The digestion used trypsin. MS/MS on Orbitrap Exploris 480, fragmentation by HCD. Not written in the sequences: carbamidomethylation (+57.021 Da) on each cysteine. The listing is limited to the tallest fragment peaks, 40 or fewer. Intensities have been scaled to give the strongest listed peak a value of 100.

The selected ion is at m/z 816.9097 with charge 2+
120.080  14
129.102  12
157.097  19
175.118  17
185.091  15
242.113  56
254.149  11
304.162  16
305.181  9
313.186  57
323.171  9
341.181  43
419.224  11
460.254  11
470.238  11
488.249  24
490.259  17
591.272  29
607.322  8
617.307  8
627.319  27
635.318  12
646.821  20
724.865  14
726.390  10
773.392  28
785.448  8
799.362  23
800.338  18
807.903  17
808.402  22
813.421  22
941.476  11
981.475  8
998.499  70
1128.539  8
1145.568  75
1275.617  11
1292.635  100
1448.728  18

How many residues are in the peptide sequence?
16 residues.

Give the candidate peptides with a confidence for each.
SPGVFFGQSVHANGTK (prob. 0.99)

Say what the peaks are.
- y3, 305.181
- y4, 419.224
- y5, 490.259
- y6, 627.319
- y7, 726.390
- y8, 813.421
- y9, 941.476
- y10, 998.499
- y11, 1145.568
- y12, 1292.635
- y12^2, 646.821
- y14, 1448.728
- y14^2, 724.865
- y15^2, 773.392
- b2, 185.091
- b3, 242.113
- b4, 341.181
- b5, 488.249
- b6, 635.318
- y1-H2O, 129.102
- y10-NH3, 981.475
- y11-NH3, 1128.539
- y12-NH3, 1275.617
- b4-H2O, 323.171
- b5-H2O, 470.238
- b6-H2O, 617.307
- a2, 157.097
- a4, 313.186
- a5, 460.254
- a6, 607.322
- prec-H2O^2, 807.903
- prec-NH3^2, 808.402
- int(PGV), 254.149
- imm(F), 120.080

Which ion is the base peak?
m/z: 1292.635 | Ion: y12 | Description: the last 12 residues (FFGQSVHANGTK), charge 1+

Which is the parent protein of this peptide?
DNA-directed RNA polymerase subunit beta (rpoB, Q8A469, Bacteroides thetaiotaomicron), residues 150 to 165 (other genes whose proteins hold it: 2).

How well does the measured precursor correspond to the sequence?
Error -0.5 ppm vs. calculated m/z 816.9101.

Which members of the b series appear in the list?
b2, b3, b4, b5 and b6.